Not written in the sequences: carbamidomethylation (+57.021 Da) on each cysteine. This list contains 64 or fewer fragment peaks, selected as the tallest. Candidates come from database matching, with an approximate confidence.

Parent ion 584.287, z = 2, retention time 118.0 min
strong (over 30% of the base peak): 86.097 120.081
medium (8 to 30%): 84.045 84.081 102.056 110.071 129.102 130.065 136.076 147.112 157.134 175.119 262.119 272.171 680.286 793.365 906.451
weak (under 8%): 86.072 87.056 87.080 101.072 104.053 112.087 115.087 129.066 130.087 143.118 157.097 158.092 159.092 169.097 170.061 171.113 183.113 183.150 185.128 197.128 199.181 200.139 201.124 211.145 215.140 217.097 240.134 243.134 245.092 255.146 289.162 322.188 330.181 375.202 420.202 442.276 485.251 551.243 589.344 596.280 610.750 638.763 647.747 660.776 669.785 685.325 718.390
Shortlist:
* FNILEMMGGR (confidence 99%)
Molecular formula: C50H82N14O14S2; Share of listed intensity explained: 55%; Precursor neutral mass: 1166.559 Da; Residues whose order the peaks leave open: F1-N2
What each peak is: 84.045: Imm-E-H2O | 86.097: Imm-L/I | 87.056: Imm-N | 102.056: Imm-E | 104.053: Imm-M | 112.087: Imm-R-NH3 | 120.081: Imm-F | 158.092: y1-NH3 | 175.119: y1 | 215.140: int LE-CO | 243.134: int LE | 245.092: b2-NH3 | 262.119: b2 | 289.162: y3 | 375.202: b3 | 420.202: y4 | 551.243: y5 | 680.286: y6 | 793.365: y7 | 906.451: y8

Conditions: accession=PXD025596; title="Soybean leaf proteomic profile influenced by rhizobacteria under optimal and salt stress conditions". Biological source: Glycine max. Leaf protein extracted with a plant total protein kit after methanol/acetone washes, tryptic digestion, shotgun LC-MS/MS on Orbitrap, Mascot search against soybean RefSeq. The sample: material: leaf; setting: growth chamber, vermiculite; time: 28 days after planting. Digested with trypsin. The instrument was Q Exactive HF.